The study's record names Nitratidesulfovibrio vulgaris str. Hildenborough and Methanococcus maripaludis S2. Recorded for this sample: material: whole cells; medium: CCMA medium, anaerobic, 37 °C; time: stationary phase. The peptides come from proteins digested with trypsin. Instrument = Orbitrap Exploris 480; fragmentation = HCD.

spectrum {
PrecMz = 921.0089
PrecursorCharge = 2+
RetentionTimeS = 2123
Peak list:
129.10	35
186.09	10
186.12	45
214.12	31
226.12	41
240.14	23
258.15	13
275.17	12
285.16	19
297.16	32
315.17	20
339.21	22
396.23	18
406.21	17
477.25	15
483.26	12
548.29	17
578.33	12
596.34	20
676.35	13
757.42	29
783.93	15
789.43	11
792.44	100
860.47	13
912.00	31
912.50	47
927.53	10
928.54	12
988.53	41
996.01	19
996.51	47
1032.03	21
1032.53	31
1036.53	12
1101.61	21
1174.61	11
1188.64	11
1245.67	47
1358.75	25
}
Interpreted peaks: 275.17 [y2], 406.21 [y3], 477.25 [y4], 548.29 [y5], 676.35 [y6], 789.43 [y7], 860.47 [y8], 988.53 [y10], 1101.61 [y11], 1188.64 [y12], 1245.67 [y13], 1358.75 [y14], 792.44 [y16++], 258.15 [b2], 483.26 [b4], 596.34 [b5], 783.93 [b16++], 129.10 [y1-H2O], 240.14 [b2-H2O], 578.33 [b5-H2O], 912.00 [precursor-H2O++], 912.50 [precursor-NH3++], 226.12 [internal PQ], 315.17 [internal GSLG], 339.21 [internal PQL], 396.23 [internal PQLG]
Putative peptide: EKPQLGSLGAALQAAMQK
Chance of being right: 0.99
Modifications: none
Calculated mass: 1839.9877 Da
Mass error: +8.5 ppm
Explained intensity: 66%
Bonds covered: 13 of 17
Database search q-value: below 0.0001
Protein match: Ribosomal protein S1, putative (DVU_1469, Q72C15)
Residues: 468-485
Protein's organism: Nitratidesulfovibrio vulgaris
Neutral mass: 1840.003 Da
Order not fixed by the main ion series: E1-K2, P3-Q4, G9-A10, Q17-K18